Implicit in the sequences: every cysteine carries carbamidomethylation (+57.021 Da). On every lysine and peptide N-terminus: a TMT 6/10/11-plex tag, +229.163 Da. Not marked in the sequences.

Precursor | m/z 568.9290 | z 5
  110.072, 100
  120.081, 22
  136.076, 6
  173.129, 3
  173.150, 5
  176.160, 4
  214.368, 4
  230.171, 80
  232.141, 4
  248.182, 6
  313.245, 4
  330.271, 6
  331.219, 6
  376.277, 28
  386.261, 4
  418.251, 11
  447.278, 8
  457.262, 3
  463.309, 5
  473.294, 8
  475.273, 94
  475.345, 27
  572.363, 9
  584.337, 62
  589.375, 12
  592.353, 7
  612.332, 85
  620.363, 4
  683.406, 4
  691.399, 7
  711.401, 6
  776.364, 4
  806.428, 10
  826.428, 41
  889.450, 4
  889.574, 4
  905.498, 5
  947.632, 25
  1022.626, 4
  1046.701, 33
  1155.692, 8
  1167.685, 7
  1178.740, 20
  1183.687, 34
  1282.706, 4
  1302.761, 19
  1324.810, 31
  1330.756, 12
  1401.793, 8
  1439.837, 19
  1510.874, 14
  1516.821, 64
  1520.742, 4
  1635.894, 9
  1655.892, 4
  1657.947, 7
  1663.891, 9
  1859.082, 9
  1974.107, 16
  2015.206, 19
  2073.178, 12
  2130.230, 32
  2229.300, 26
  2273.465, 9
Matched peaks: 110.072 imm. H | 475.273 b3 | 612.332 b4 | 230.171 whole tag | 1516.821 b10 | 584.337 a4 | 826.428 b6 | 1183.687 b7 | 1046.701 y5 | 2130.230 y12 | 1324.810 y7 | 376.277 y1 | 475.345 y2 | 2229.300 y13 | 947.632 y4 | 120.081 imm. F | 2015.206 y11 | 1439.837 y8 | 1302.761 a8 | 1510.874 y9 | 589.375 y6++ | 1330.756 b8 | 418.251 b2 | 1663.891 b11 | 572.363 y3-H2O | 1635.894 a11 | 1155.692 a7 | 473.294 int(DK) | 447.278 a3 | 1401.793 b9 | 1657.947 y10 | 592.353 b7++ | 691.399 int(DKFA) | 711.401 b5 | 331.219 b1 | 620.363 int(DKF) | 889.450 b12-NH3++ | 683.406 a5 | 457.262 b3-H2O
Top hit: TSGHVDKFADFMVKDVK
Estimated probability: 99%
PTMs: only the fixed ones
Backbone bonds with an ion: 15 of 16
Protein: Glycine--tRNA ligase (GARS1, P41250)
Protein's organism: Homo sapiens

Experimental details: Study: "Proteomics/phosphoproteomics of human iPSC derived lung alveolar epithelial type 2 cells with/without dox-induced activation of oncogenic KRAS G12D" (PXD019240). The sample material stems from Homo sapiens. Sample conditions: strain: iPSC line with NKX2-1 GFP and SFTPC tdTomato reporters; material: iPSC-derived alveolar epithelial type 2 cells; genotype: doxycycline-inducible KRAS G12D in AAVS1; extract: whole proteome; tmt mix: doxycycline vs vehicle. The proteins had been digested by trypsin. MS instrument: Q Exactive HF-X. The peak lists were processed by MaxQuant, which moves fragments of known charge to their 1+ m/z.